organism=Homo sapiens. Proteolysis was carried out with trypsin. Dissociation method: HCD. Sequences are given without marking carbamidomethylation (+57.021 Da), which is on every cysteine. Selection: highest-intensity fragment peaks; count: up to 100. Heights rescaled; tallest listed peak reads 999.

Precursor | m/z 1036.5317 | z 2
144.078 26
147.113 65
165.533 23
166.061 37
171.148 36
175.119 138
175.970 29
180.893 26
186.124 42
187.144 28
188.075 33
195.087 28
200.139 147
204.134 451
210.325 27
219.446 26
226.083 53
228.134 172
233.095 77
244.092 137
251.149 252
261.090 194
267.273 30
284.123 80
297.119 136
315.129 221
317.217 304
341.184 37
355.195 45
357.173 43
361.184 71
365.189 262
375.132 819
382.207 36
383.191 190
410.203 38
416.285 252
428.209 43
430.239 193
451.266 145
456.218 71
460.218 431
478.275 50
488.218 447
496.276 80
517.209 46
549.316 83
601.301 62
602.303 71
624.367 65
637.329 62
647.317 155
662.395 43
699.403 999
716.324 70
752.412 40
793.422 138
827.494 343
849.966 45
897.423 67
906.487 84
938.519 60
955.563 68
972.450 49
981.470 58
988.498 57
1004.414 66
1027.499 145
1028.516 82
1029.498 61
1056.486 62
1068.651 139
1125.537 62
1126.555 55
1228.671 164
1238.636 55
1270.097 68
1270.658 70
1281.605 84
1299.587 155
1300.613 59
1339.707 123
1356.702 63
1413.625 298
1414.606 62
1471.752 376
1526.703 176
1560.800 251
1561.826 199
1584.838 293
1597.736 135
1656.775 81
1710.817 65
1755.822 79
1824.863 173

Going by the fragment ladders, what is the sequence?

The precursor appears at m/z 1036.5317 with charge 2+; its neutral mass is 2071.049 Da.

Here is the y series, read from the C-terminus and starting from water plus a proton (19.018):
y1 147.113: +128.095 = K
y2 204.134: +57.021 = G
y3 317.217: +113.083 = L/I
y4 416.285: +99.068 = V
y? 699.403: +283.118 = a gap that fits P + W (order open)
y? 827.494: +128.091 = K
y? 955.563: +128.069 = Q
y? 1068.651: +113.088 = L/I
y? 1228.671: +160.020 = C(+57.02)
y? 1471.752: +243.081 = a gap that fits D + Q, or E + N, or G + W (order open)
y? 1584.838: +113.086 = L/I
Difference between MH+ and the last y ion: 487.22 = a stretch that the mass alone does not identify

In the b series, reading runs from the N-terminus and begins at a proton (1.007):
b2 261.090: +260.083 = a gap that fits E + M (order open)
b3 375.132: +114.042 = N
b4 488.218: +113.086 = L/I
b5 601.301: +113.083 = L/I
b6 716.324: +115.023 = D
b8 1004.414: +288.090 = a gap that fits C(+57.02) + Q (order open)
b? 1656.775: +652.361 = a stretch that the mass alone does not identify

From b 716.324, y 1228.671 and the neutral mass: 128.07 = Q

Putting the steps together: [260.083]NLLDQCLQK[283.118]VLGK. This is not a full sequence. L stands for leucine or isoleucine, which have the same mass.

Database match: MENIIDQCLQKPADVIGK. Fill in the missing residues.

Gap 260.083 -> ME (260.083)
Gap 283.118 -> PAD (283.117)
The peptide's calculated mass is 2071.044 Da.

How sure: near certain, 99%
Interpreted peaks: 147.113 (y1) | 186.124 (y2-H2O) | 200.139 (int. NI-CO) | 204.134 (y2) | 226.083 (int. EN-H2O) | 228.134 (int. NI) | 233.095 (a2) | 244.092 (int. EN) | 261.090 (b2) | 284.123 (int. PAD) | 317.217 (y3) | 375.132 (b3) | 383.191 (int. PADV) | 416.285 (y4) | 460.218 (a4) | 478.275 (y9++) | 488.218 (b4) | 496.276 (int. PADVI) | 517.209 (int. IDQC) | 601.301 (b5) | 699.403 (y7) | 716.324 (b6) | 827.494 (y8) | 906.487 (y16++) | 938.519 (y9-NH3) | 955.563 (y9) | 1004.414 (b8) | 1068.651 (y10) | 1228.671 (y11) | 1339.707 (y12-NH3) | 1471.752 (y13) | 1584.838 (y14) | 1656.775 (b14) | 1755.822 (b15)